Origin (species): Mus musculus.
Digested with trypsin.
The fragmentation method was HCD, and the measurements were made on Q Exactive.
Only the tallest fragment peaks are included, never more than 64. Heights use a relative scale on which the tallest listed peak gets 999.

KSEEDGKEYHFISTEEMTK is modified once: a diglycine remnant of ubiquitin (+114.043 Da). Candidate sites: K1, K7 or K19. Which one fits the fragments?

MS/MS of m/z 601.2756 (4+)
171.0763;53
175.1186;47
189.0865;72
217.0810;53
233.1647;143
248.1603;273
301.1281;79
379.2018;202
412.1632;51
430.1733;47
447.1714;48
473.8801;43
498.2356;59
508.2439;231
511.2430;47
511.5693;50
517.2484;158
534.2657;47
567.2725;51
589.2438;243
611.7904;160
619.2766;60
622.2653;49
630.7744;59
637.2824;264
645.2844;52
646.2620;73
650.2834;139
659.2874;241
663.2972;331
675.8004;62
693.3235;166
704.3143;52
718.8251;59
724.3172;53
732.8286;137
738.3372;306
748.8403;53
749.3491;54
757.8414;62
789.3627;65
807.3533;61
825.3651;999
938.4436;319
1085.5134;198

The site is K7: KSEEDGK(gg)EYHFISTEEMTK. K7 fits b5+ at 589.2438 and b6+ at 646.2620; the alternative, K1, fails to. y6+ at 738.3372, y7+ at 825.3651 and y8+ at 938.4436 will fit K7 but will not fit K19.

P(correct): 0.98
Annotated peaks: ST-H2O internal (171.0763), ST internal (189.0865), SE internal (217.0810), y2+ (248.1603), YH internal (301.1281), y3+ (379.2018), EYH-H2O internal (412.1632), EYH internal (430.1733), STEE internal (447.1714), y4+ (508.2439), b5+ (589.2438), y10++ (611.7904), y5-H2O+ (619.2766), y5+ (637.2824), b6+ (646.2620), b10-H2O++ (650.2834), b10++ (659.2874), y11++ (693.3235), b11-NH3++ (724.3172), b11++ (732.8286), y6+ (738.3372), y12-H2O++ (748.8403), y12++ (757.8414), b12++ (789.3627), y7-H2O+ (807.3533), y7+ (825.3651), y8+ (938.4436), y9+ (1085.5134)